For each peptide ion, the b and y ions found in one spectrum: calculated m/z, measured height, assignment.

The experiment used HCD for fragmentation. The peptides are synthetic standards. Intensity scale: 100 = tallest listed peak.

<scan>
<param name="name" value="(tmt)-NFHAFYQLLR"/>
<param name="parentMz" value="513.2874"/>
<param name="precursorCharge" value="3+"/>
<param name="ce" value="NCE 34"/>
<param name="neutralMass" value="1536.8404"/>
<moz>314.674 491.282 350.192 692.409 839.477 910.515 529.346 175.119 423.727 344.213 628.340 401.287 569.288 699.378 288.203 505.258 524.290 625.830 846.446 346.708</moz>
<height>100 67 56 41 40 27 21 15 15 14 14 10 9 6 5 5 2 2 2 1</height>
<assignment>"b3++" "b2" "b4++" "y5" "y6" "y7" "y4" "y1" "b5++" "b1" "b3" "y3" "b7++" "b4" "y2" "b6++" "y8++" "b8++" "b5" "y5++"</assignment>
</scan>

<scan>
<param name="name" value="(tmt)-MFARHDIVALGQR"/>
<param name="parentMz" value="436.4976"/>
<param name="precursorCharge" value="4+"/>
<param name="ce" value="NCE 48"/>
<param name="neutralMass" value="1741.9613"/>
<moz>494.255 360.199 175.119 368.212 361.211 544.320 473.283 508.279 436.742 579.316 303.178 550.797 735.417 329.839 643.389 291.497 436.253 692.392 987.503</moz>
<height>100 41 32 25 24 21 20 16 11 11 4 4 4 3 2 1 1 1 1</height>
<assignment>"b6++" "y3" "y1" "b4++" "b1" "y5" "y4" "b2" "b5++" "b3" "y2" "b7++" "b4" "b6+++" "y6" "b5+++" "y8++" "b10++" "b6"</assignment>
</scan>

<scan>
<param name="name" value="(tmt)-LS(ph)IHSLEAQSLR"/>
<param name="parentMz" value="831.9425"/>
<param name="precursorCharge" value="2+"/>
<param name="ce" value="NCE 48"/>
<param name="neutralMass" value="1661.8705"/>
<moz>175.119 375.235 343.254 574.331 903.489 1040.548 288.203 816.457 503.294 703.373 1153.632 577.320 520.778 545.281</moz>
<height>100 83 78 69 28 21 19 14 12 10 6 3 2 2</height>
<assignment>"y1" "y3" "b1" "y5" "y8" "y9" "y2" "y7" "y4" "y6" "y10" "y10++" "y9++" "b7++"</assignment>
</scan>

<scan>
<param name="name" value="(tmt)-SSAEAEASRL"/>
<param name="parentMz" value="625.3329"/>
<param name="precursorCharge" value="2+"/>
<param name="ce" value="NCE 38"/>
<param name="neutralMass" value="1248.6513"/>
<moz>604.314 804.394 559.786 446.272 675.351 646.352 317.202 875.431 475.271 404.234 933.464 962.463 846.432 775.394 288.203 575.315 375.235 132.102</moz>
<height>100 90 82 69 65 45 44 30 28 23 22 18 12 10 9 7 6 5</height>
<assignment>"b4" "b6" "b9++" "y4" "b5" "y6" "b1" "b7" "b3" "b2" "y9" "b8" "y8" "y7" "y2" "y5" "y3" "y1"</assignment>
</scan>

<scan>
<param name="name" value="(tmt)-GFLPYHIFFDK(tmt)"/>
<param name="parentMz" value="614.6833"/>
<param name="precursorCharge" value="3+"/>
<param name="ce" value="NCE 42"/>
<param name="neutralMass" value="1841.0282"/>
<moz>547.344 807.460 376.276 434.260 785.440 638.371 491.303 644.397 472.763 898.524 287.192 944.519</moz>
<height>100 66 54 38 36 24 20 14 11 10 6 2</height>
<assignment>"b3" "b5" "y1" "b2" "y4" "y3" "y2" "b4" "b6++" "y5" "b1" "b6"</assignment>
</scan>

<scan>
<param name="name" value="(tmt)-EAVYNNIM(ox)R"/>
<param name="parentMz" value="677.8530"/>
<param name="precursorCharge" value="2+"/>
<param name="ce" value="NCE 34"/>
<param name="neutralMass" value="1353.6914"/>
<moz>359.213 175.119 529.318 920.468 430.250 692.382 806.425 1033.552 826.388 996.493 663.324 925.456 322.154 1180.587 435.238 549.281</moz>
<height>100 95 93 74 62 48 42 29 12 12 7 5 4 3 2 2</height>
<assignment>"b1" "y1" "b3" "b6" "b2" "b4" "b5" "b7" "y6" "y8" "y5" "y7" "y2" "b8" "y3" "y4"</assignment>
</scan>

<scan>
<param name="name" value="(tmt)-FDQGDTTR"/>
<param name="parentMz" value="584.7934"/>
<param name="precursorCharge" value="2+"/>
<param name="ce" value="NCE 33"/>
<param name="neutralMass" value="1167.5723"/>
<moz>792.373 377.214 492.266 677.321 175.119 893.420 994.468 620.324 276.167</moz>
<height>100 81 65 62 42 15 12 8 4</height>
<assignment>"b5" "y3" "b2" "y6" "y1" "b6" "b7" "b3" "y2"</assignment>
</scan>

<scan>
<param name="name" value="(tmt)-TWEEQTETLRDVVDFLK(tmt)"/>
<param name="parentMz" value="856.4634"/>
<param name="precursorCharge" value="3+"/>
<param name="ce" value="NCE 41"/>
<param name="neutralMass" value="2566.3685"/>
<moz>376.276 636.428 331.218 966.481 717.930 775.382 646.340 903.441 489.360 751.455 517.297 809.899 850.524 1064.619 1133.531 949.592 1234.579 1004.489 897.004 1119.086 859.433 667.406 908.968 1096.557</moz>
<height>100 73 46 39 38 35 34 34 30 30 25 21 18 17 17 15 13 10 8 8 7 6 6 4</height>
<assignment>"y1" "y3" "b1" "b14++" "y10++" "b4" "b3" "b5" "y2" "y4" "b2" "b11++" "y5" "y7" "b7" "y6" "b8" "b6" "y13++" "y16++" "b12++" "y9++" "b13++" "b16++"</assignment>
</scan>

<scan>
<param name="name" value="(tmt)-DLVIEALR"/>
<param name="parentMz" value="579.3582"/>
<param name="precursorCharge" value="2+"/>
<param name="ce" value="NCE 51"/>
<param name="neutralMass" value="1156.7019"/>
<moz>557.350 345.197 458.281 175.119 670.434 359.240 799.476 813.519 288.203 488.283 601.367 700.435</moz>
<height>100 92 92 83 28 22 15 12 6 5 5 3</height>
<assignment>"b3" "b1" "b2" "y1" "b4" "y3" "b5" "y7" "y2" "y4" "y5" "y6"</assignment>
</scan>

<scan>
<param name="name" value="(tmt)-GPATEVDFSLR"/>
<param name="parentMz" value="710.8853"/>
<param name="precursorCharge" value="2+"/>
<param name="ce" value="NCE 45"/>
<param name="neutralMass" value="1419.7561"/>
<moz>175.119 522.303 287.192 685.372 899.467 455.282 556.329 288.203 375.235 736.399 384.244 784.440 637.330 1134.579 865.441 966.489 1037.526 1046.536 1246.652</moz>
<height>100 79 42 34 26 20 18 15 10 6 5 5 4 3 2 2 2 2 1</height>
<assignment>"y1" "y4" "b1" "b5" "b7" "b3" "b4" "y2" "y3" "y6" "b2" "b6" "y5" "y10" "y7" "y8" "y9" "b8" "b10"</assignment>
</scan>

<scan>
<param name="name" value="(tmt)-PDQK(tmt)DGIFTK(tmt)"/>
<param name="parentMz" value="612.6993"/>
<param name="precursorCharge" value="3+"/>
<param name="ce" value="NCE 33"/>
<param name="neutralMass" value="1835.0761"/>
<moz>521.800 442.250 697.924 794.497 606.853 624.392 477.323 550.311 376.276 680.387 464.287 633.895 730.911 909.524 570.308 1042.593</moz>
<height>100 42 41 30 21 19 10 10 9 8 6 6 4 3 2 1</height>
<assignment>"b5++" "b2" "y8++" "y5" "b7++" "y3" "y2" "b6++" "y1" "b8++" "b4++" "y7++" "b9++" "y6" "b3" "b5"</assignment>
</scan>

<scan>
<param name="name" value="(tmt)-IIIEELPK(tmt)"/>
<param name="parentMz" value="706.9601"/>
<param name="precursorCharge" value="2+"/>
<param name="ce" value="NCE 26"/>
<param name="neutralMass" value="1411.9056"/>
<moz>473.328 343.254 940.592 456.338 827.508 957.582 1070.666 569.422 586.413 698.465 715.455 844.498</moz>
<height>100 57 57 43 43 43 43 29 29 29 29 29</height>
<assignment>"y2" "b1" "b6" "b2" "b5" "y6" "y7" "b3" "y3" "b4" "y4" "y5"</assignment>
</scan>

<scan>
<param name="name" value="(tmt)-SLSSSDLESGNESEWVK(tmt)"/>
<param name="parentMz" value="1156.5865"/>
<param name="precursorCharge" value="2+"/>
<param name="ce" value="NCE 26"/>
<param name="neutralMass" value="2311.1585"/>
<moz>806.409 376.276 1048.536 661.423 1264.637 877.498 475.344 919.493 1506.764 430.286 517.318 1135.568 317.202 604.350 1177.605 691.382 1393.680 1651.750 1435.675 790.466 1006.541 1306.632 1120.584</moz>
<height>100 97 53 46 35 30 29 27 24 23 20 20 14 13 12 11 11 10 9 8 8 8 7</height>
<assignment>"b6" "y1" "b8" "y3" "y9" "y5" "y2" "b7" "y11" "b2" "b3" "b9" "b1" "b4" "y8" "b5" "y10" "b14" "b12" "y4" "y6" "b11" "y7"</assignment>
</scan>